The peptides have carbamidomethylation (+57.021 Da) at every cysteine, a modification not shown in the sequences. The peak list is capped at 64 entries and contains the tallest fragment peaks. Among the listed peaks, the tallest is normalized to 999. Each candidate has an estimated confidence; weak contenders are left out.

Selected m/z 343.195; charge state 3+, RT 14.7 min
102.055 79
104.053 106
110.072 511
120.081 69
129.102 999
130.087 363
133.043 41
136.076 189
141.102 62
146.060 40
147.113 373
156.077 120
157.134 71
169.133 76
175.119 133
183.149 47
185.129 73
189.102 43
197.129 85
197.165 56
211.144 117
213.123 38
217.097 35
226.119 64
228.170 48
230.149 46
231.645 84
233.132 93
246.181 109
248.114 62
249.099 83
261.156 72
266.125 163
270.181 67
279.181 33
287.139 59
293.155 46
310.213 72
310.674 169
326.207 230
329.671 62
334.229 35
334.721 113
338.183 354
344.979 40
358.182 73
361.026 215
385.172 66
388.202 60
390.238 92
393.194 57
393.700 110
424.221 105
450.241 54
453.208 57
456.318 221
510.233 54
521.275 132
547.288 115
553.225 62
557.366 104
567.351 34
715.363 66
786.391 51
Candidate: KLAGHMGSVK
Chance of being right: 99%
Calculated monoisotopic mass: 1026.5644 Da
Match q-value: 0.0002
Protein match: Large ribosomal subunit protein uL3 (rplC, Q18CG0)
Protein positions: 158-167
Observed mass: 1026.563 Da
Residues the ladder does not order: G7-S8
What each peak is: 147.113 [y1], 246.181 [y2], 390.238 [y4], 521.275 [y5], 329.671 [y6 2+], 358.182 [y7 2+], 786.391 [y8], 393.700 [y8 2+], 450.241 [y9 2+], 129.102 [y1-H2O], 130.087 [y1-NH3], 228.170 [y2-H2O], 310.674 [b6-H2O 2+], 266.125 [internal AGH], 104.053 [M immonium], 110.072 [H immonium]

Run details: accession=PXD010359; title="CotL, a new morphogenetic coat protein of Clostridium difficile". In terms of species, the sample is from Clostridioides difficile 630. Conditions of this sample: strain: 630; material: spores; extract: total spore proteins, urea 8 M. The digestion used trypsin. Mass spectrometer: Q Exactive HF. Fragmentation method: HCD.